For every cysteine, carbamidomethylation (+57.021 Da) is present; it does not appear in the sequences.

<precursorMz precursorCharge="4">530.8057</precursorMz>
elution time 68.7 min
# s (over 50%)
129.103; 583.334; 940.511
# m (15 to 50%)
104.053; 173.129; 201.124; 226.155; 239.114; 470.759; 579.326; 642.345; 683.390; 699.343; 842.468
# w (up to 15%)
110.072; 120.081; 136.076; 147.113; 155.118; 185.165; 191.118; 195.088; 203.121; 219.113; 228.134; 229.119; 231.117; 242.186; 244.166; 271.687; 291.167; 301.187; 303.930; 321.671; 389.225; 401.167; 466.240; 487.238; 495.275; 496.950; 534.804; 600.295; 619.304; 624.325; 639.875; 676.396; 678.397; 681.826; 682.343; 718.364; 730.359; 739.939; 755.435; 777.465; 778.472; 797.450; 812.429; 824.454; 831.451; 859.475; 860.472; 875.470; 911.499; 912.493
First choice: IKGDLDISIPKPEGDLKGPK
How sure: almost certain, 99%
Also possible: none found
Modified residues: none
Calculated mass: 2119.1889 Da
Intensity explained: 52%
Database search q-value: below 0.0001
Species: Mus musculus
Precursor neutral mass: 2119.194 Da
Stretches of unproven order: I1-K2, D4-L5, P12-D15, L16-K17
Marked peaks:
  147.113 y1
  244.166 y2
  301.187 y3
  271.687 y5++
  940.511 y9
  470.759 y9++
  534.804 y10++
  583.334 y11++
  389.225 y11+++
  639.875 y12++
  683.390 y13++
  739.939 y14++
  797.450 y15++
  911.499 y17++
  242.186 b2
  642.345 b6
  755.435 b7
  842.468 b8
  129.103 y1-H2O
  226.155 y2-H2O
  824.454 b8-H2O
  401.167 int(GDLD)

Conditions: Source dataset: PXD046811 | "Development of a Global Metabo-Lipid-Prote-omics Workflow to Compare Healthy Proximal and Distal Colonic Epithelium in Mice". The sample is from Mus musculus. Conditions of this sample: genotype: wild type; health: healthy. Digested with trypsin. Mass spectrometer: Q Exactive HF-X. Fragmentation method: HCD.